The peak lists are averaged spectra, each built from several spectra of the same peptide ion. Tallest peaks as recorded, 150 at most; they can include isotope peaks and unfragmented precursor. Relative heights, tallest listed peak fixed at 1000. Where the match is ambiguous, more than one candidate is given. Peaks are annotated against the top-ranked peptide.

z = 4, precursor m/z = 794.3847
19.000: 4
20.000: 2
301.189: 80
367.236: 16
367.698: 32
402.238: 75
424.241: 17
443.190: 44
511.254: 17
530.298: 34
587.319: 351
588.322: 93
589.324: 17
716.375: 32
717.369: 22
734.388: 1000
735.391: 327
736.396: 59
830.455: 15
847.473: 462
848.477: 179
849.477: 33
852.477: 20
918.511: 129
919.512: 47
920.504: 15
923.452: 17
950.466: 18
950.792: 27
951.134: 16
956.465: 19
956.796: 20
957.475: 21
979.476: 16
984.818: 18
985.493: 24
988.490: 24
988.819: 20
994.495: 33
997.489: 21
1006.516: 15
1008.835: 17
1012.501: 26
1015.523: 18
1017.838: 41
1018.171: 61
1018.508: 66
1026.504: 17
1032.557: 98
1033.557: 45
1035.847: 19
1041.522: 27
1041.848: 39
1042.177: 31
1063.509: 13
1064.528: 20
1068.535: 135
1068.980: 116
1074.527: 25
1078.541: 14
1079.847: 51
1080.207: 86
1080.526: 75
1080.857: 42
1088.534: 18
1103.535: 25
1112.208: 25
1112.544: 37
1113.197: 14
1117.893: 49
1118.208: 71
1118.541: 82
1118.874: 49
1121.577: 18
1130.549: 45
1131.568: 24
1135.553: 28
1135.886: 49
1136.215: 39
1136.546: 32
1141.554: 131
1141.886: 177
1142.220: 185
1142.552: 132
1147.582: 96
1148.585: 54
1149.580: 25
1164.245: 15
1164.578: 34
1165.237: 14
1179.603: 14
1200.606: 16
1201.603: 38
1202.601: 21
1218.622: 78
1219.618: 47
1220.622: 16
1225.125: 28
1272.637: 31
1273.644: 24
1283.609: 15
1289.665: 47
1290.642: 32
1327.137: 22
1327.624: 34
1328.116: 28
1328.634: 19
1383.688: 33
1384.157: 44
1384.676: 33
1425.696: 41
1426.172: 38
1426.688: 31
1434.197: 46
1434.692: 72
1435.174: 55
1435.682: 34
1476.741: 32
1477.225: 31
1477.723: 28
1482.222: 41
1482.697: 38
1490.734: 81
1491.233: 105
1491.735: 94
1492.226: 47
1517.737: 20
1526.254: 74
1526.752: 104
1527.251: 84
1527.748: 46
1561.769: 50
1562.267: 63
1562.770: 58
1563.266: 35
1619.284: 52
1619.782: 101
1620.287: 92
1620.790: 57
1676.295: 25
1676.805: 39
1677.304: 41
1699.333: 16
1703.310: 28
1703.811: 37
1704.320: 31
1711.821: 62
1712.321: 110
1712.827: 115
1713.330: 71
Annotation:
- y3 +GPK, 301.189
- y4 +T, 402.238
- y5 +Q, 530.298
- y6 +G, 587.319
- y7 +F, 734.388
- y7^2, 367.698
- y8 +I, 847.473
- y8^2, 424.241
- y9 +A, 918.511
- y10 +N, 1032.557
- y11 +D, 1147.582
- y12 +A, 1218.622
- y13 +A, 1289.665
- b12, 1283.609
- y7-H2O, 716.375
- y7-NH3, 717.369
- y8-NH3, 830.455
- y10-NH3, 1015.523
- y11-NH3, 1130.549
- y12-H2O, 1200.606
- y12-NH3, 1201.603
- y13-NH3, 1272.637
- y6 13C, 588.322
- y6 13C2, 589.324
- y7 13C, 735.391
- y7 13C2, 736.396
- y8 13C, 848.477
- y8 13C2, 849.477
- y9 13C, 919.512
- y9 13C2, 920.504
- y10 13C, 1033.557
- y11-NH3 13C, 1131.568
- y11 13C, 1148.585
- y11 13C2, 1149.580
- y12-NH3 13C, 1202.601
- y12 13C, 1219.618
- y12 13C2, 1220.622
- y13-NH3 13C, 1273.644
Peptide matches:
* YSIGGGHVLHMMC(+57.02)DLTIAADNAIFGQTGPK	0.90
Modifications: carbamidomethylation on C13
Molecular formula: C138H216N38O42S3
Taxon: Escherichia coli

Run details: Source species: Escherichia coli. Ion dissociation was performed by HCD.